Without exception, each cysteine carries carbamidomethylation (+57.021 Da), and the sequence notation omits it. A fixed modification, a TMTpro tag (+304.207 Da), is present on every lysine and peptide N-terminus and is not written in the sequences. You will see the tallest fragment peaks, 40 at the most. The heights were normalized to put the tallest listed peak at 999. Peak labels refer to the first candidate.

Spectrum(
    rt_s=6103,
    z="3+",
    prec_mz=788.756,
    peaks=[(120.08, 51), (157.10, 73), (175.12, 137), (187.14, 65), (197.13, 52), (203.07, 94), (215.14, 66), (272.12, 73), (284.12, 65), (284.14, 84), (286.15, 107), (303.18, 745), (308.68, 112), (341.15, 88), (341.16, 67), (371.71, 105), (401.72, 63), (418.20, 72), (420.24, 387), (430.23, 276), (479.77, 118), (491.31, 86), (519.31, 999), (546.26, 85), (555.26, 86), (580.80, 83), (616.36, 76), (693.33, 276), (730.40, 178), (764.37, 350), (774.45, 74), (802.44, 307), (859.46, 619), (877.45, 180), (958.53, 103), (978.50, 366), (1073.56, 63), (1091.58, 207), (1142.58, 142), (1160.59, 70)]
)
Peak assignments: 120.08: immonium F, 157.10: internal-GV, 175.12: y1, 187.14: internal-IT-CO, 197.13: internal-VP, 203.07: internal-DS, 215.14: internal-IT, 272.12: internal-GVD, 284.14: internal-PW, 286.15: y2-NH3, 303.18: y2, 341.16: internal-PWG, 418.20: y3, 420.24: b1, 491.31: a2, 519.31: b2, 546.26: y4, 555.26: internal-PWGVD, 616.36: b3, 693.33: y5, 764.37: y6, 774.45: a4, 802.44: b4, 859.46: b5, 877.45: y7, 958.53: b6, 978.50: y8, 1073.56: b7, 1091.58: y9, 1142.58: b8-H2O, 1160.59: b8
Match: DVPWGVDSLITLAFQDQR
Probability: 99%
Calculated monoisotopic mass: 2363.2446 Da; Explained intensity: 85%; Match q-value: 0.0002; Source protein: Fascin (Fscn1, P85845); Location: 168-185; Organism: Rattus norvegicus; Observed mass: 2363.246 Da; Order taken from the database: none

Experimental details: In terms of species, the sample is from Rattus norvegicus. The sample: material: whole brain. Digestion: trypsin. Fragmentation: HCD; instrument: Orbitrap Fusion.